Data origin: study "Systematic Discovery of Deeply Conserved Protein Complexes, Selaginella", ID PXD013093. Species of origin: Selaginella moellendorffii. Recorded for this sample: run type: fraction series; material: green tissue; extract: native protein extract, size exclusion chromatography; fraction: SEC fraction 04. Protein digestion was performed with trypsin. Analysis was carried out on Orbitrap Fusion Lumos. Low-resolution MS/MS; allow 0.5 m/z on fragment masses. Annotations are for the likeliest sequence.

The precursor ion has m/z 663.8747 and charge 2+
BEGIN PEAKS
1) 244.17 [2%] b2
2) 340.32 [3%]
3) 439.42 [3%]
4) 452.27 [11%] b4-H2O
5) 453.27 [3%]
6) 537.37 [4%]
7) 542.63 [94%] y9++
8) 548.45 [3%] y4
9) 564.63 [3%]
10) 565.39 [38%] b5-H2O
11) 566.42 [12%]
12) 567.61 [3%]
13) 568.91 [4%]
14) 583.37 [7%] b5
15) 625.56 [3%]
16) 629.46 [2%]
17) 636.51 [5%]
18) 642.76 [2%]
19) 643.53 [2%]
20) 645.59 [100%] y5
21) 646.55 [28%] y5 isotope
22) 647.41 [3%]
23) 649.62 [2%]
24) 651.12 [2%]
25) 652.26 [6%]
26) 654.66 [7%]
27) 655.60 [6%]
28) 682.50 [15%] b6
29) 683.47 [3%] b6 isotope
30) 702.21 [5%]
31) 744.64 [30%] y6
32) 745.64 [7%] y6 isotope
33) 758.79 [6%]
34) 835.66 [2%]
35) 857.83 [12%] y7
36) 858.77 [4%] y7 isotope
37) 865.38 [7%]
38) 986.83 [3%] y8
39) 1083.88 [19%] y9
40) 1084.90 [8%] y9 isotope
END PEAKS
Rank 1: ENPELVPFLLR
ID confidence: 99%
Mods: none
Elemental formula: C62H99N15O17
Calculated mass: 1325.7343 Da
Bond coverage: 6 of 10
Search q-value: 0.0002
Precursor neutral mass: 1325.735 Da
Residues the ladder does not order: E1-N2, F8-R11